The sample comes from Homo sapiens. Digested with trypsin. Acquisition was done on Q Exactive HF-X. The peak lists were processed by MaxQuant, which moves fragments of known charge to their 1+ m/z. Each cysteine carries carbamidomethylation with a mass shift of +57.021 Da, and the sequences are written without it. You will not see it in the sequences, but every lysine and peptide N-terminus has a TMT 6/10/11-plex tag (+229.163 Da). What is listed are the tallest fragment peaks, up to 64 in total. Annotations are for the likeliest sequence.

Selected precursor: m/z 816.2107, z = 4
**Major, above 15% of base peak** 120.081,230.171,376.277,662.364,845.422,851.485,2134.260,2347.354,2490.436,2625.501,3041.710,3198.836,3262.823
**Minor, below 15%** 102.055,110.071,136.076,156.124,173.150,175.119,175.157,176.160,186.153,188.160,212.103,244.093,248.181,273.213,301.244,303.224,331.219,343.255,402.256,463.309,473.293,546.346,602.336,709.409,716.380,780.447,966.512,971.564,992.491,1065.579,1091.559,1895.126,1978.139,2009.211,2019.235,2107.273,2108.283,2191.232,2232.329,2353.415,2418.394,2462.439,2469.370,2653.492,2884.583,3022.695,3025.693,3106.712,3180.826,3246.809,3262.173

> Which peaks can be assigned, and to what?
376.277: y1, 463.309: y2, 331.219: b1, 402.256: b2, 473.293: b3, 602.336: b4, 716.380: b5, 845.422: b6, 992.491: b7, 1091.559: b8, 2232.329: b14, 2347.354: b15, 2418.394: b16, 546.346: y3-CH4SO, 709.409: y4-CH4SO, 780.447: y5-CH4SO, 851.485: y6-CH4SO, 966.512: y7-CH4SO, 1065.579: y8-CH4SO, 1895.126: y11-CH4SO, 2107.273: y13-CH4SO, 2353.415: y15-CH4SO, 303.224: a1, 102.055: immonium E, 120.081: immonium F, 136.076: immonium Y, 230.171: cleaved tag, 2108.283: y13-CH4SO isotope

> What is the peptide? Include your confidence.
TAAENEFVVLKKDVDAAYM[+15.9949]SK [0.99]

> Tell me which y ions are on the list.
y1 and y2.

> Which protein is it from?
Keratin, type II cytoskeletal 7 (KRT7, P08729), residues 188 to 208.

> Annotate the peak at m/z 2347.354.
m/z 2347.354, ion b15, the first 15 residues (TAAENEFVVLKKDVD), charge 1+.

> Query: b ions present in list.
b1, b2, b3, b4, b5, b6, b7, b8, b14, b15 and b16.